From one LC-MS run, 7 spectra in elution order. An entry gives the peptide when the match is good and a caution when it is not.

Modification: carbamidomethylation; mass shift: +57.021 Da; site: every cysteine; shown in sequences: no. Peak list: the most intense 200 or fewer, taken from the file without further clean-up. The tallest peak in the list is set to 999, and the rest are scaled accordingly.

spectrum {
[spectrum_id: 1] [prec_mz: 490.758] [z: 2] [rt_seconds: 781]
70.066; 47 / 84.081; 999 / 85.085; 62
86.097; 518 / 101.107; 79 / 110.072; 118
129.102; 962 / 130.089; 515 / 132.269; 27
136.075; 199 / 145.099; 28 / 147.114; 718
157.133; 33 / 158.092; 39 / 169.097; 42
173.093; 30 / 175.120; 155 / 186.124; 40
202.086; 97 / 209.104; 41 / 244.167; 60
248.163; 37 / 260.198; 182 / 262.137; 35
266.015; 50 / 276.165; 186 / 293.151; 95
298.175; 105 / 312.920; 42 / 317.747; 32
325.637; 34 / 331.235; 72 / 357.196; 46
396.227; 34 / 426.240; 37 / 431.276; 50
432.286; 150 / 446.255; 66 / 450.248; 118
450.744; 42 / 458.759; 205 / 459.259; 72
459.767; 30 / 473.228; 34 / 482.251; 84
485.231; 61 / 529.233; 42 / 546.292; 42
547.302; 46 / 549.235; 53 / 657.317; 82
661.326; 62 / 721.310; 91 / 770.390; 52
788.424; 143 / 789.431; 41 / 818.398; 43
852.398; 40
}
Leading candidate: KGM(ox)TDTALK
Probability: 0.99
Runners-up: -
Calculated mass: 979.5008 Da
Taxon: Streptococcus pneumoniae
Peak annotations:
m/z 84.081: immonium K-NH3
m/z 85.085: immonium K-NH3 iso1
m/z 86.097: immonium L/I
m/z 101.107: a1
m/z 129.102: y1-H2O
m/z 130.089: y1-NH3
m/z 147.114: y1
m/z 169.097: b2-NH3
m/z 186.124: b2
m/z 260.198: y2
m/z 331.235: y3
m/z 432.286: y4
m/z 458.759: precursor-CH4SO²⁺
m/z 459.259: precursor-CH4SO²⁺ iso1
m/z 482.251: precursor-NH3²⁺
m/z 547.302: y5
m/z 549.235: b5
m/z 721.310: b7
m/z 852.398: y8

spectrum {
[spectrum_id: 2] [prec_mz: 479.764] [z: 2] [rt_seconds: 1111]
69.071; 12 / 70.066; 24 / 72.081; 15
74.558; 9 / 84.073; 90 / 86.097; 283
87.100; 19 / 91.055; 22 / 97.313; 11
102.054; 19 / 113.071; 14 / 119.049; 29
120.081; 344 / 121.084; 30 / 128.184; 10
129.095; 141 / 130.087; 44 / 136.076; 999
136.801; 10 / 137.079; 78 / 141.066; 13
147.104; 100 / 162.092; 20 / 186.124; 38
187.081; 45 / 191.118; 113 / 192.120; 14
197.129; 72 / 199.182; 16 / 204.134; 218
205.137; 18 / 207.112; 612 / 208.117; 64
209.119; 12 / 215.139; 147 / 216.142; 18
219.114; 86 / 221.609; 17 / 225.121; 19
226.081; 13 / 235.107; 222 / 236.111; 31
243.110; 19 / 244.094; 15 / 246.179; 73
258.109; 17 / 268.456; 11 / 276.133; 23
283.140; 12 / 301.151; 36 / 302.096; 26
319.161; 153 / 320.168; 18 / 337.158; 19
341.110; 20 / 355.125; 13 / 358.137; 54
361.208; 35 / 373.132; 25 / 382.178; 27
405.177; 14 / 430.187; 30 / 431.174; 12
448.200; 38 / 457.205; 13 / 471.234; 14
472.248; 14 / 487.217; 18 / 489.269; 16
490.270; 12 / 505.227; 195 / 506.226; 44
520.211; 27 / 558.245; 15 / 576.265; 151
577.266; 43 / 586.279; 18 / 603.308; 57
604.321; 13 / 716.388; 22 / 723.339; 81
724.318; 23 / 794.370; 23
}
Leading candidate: ELINQDVK
Probability: 0.90
Runners-up: -
Calculated mass: 957.5131 Da
Taxon: Streptococcus pneumoniae
Peak annotations:
m/z 72.081: immonium V
m/z 86.097: immonium L/I
m/z 87.100: immonium L/I iso1
m/z 102.054: a1
m/z 130.087: y1-NH3
m/z 215.139: a2
m/z 216.142: a2 iso1
m/z 225.121: b2-H2O
m/z 246.179: y2
m/z 361.208: y3
m/z 472.248: y4-NH3
m/z 489.269: y4
m/z 586.279: y5-NH3
m/z 603.308: y5
m/z 716.388: y6
Likely co-fragmented peptide: YAFAGEDGK, charge 2, m/z 479.22; its peaks: y2 204.134, b2 235.107, y3 319.161, b3 382.178, y4 448.200, y5 505.227, y6 576.265, y8 794.370

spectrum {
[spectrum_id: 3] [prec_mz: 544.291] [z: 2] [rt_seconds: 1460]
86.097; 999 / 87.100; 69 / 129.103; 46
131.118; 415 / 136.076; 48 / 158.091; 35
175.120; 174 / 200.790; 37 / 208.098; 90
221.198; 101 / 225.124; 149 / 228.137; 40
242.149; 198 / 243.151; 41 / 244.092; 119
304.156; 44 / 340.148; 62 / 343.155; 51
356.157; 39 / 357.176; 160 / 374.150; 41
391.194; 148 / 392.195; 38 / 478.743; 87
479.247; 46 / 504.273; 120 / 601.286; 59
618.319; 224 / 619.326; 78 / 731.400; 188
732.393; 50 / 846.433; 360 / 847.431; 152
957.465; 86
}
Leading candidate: LQDLNLSER
Probability: 0.99
Runners-up: -
Calculated mass: 1086.5669 Da
Taxon: Streptococcus pneumoniae
Peak annotations:
m/z 86.097: immonium L/I
m/z 87.100: immonium L/I iso1
m/z 158.091: y1-NH3
m/z 175.120: y1
m/z 225.124: b2-NH3
m/z 242.149: b2
m/z 243.151: b2 iso1
m/z 244.092: internal QD
m/z 304.156: y2
m/z 340.148: b3-NH3
m/z 357.176: b3
m/z 391.194: y3
m/z 392.195: y3 iso1
m/z 478.743: y8-H2O²⁺
m/z 479.247: y8-H2O²⁺ iso1
m/z 504.273: y4
m/z 601.286: y5-NH3
m/z 618.319: y5
m/z 619.326: y5 iso1
m/z 731.400: y6
m/z 846.433: y7
m/z 847.431: y7 iso1
m/z 957.465: y8-NH3

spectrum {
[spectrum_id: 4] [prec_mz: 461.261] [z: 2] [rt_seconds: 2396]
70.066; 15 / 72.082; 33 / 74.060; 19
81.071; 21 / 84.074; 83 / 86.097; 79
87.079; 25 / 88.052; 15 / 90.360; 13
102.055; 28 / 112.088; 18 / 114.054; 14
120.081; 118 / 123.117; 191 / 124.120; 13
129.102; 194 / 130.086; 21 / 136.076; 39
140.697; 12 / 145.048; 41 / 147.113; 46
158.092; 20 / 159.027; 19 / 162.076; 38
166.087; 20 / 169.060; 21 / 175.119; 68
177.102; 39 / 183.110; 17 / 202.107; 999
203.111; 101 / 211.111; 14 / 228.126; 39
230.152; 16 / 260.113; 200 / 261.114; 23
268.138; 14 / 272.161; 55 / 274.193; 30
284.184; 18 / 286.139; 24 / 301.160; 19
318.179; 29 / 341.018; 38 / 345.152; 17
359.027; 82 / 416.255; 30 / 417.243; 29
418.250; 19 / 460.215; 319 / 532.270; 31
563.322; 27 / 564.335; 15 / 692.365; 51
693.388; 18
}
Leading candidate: TKEFLQR
Probability: 0.90
Runners-up: -
Calculated mass: 920.5080 Da
Taxon: Streptococcus pneumoniae
Peak annotations:
m/z 74.060: a1
m/z 86.097: immonium L/I
m/z 102.055: immonium E
m/z 120.081: immonium F
m/z 158.092: y1-NH3
m/z 175.119: y1
m/z 230.152: b2
m/z 416.255: y3
m/z 563.322: y4
m/z 692.365: y5

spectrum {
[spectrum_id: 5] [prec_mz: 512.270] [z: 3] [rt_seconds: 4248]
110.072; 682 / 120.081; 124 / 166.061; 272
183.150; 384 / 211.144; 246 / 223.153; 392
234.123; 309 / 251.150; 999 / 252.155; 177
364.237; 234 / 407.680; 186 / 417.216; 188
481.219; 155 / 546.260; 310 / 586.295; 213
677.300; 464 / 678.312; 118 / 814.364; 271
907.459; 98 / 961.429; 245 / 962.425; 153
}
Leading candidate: LHIPIFHMEAGNR
Probability: 0.99
Runners-up: -
Calculated mass: 1533.7875 Da
Taxon: Streptococcus pneumoniae
Peak annotations:
m/z 110.072: immonium H
m/z 120.081: immonium F
m/z 183.150: internal IP-CO
m/z 211.144: internal IP
m/z 223.153: a2
m/z 251.150: b2
m/z 252.155: b2 iso1
m/z 364.237: b3
m/z 407.680: y7²⁺
m/z 417.216: y4
m/z 481.219: y8²⁺
m/z 546.260: y5
m/z 586.295: y10²⁺
m/z 677.300: y6
m/z 814.364: y7
m/z 961.429: y8
m/z 962.425: y8 iso1

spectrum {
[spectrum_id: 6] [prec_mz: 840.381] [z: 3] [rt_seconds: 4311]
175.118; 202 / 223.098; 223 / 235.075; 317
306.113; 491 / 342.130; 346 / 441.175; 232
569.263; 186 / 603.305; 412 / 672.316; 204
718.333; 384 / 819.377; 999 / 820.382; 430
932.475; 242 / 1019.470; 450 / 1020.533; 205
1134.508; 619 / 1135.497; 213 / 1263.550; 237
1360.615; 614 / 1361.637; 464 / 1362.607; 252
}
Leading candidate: SM(ox)AYSLTFQNPEDSLTDEEVAR
Probability: 0.90
Runners-up: -
Calculated mass: 2518.1170 Da
Taxon: Streptococcus pneumoniae
Peak annotations:
m/z 175.118: y1
m/z 235.075: b2
m/z 306.113: b3
m/z 342.130: internal PED
m/z 603.305: y5
m/z 718.333: y6
m/z 819.377: y7
m/z 820.382: y7 iso1
m/z 932.475: y8
m/z 1134.508: y10
m/z 1263.550: y11
m/z 1360.615: y12

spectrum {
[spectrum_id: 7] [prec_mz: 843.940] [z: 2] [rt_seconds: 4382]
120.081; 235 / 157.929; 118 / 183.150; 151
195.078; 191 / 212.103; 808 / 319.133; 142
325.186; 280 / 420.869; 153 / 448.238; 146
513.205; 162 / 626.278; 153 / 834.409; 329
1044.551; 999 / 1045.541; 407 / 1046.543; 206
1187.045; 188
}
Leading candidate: FGNPNLPLSAVEEATK
Probability: 0.35
Runners-up: FGNPNLPISAVEEATK (0.20); other (0.45)
I/L variants: identical fragment masses.
Peak annotations, taking the likeliest candidate:
m/z 120.081: immonium F
m/z 212.103: internal NP
m/z 325.186: internal PNL
m/z 448.238: y4
m/z 513.205: b5-NH3
m/z 834.409: y8
m/z 1044.551: y10

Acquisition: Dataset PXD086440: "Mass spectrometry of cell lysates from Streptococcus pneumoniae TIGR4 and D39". Species in the dataset: Streptococcus pneumoniae TIGR4 and Streptococcus pneumoniae D39. The peptides come from proteins digested with trypsin. Instrument: Q Exactive HF.